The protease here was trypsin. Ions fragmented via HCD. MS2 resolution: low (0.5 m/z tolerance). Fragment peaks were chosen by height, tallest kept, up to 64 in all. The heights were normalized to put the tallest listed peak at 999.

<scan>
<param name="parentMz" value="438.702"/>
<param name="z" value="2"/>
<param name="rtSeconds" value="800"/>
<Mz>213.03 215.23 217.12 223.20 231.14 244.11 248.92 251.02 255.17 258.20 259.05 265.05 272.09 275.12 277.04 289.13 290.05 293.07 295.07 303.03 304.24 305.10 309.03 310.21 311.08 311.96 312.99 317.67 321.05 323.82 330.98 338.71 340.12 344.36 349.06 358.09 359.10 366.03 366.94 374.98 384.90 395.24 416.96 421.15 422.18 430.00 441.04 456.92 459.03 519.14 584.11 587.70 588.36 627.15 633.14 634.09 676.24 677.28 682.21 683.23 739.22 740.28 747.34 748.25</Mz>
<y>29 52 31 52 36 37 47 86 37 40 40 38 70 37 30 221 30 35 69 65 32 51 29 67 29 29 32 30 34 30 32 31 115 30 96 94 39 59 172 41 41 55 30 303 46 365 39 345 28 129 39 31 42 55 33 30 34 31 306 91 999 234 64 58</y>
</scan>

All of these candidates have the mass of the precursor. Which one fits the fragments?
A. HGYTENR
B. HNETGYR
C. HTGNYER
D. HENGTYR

Result: A, HGYTENR.

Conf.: 99%
Annotated peaks:
289.13: y2
519.14: y4
682.21: y5
739.22: y6
358.09: b3
459.03: b4
272.09: y2-NH3
251.02: y4-H2O 2+
340.12: b3-H2O
430.00: prec-H2O 2+
683.23: y5 M+1
740.28: y6 M+1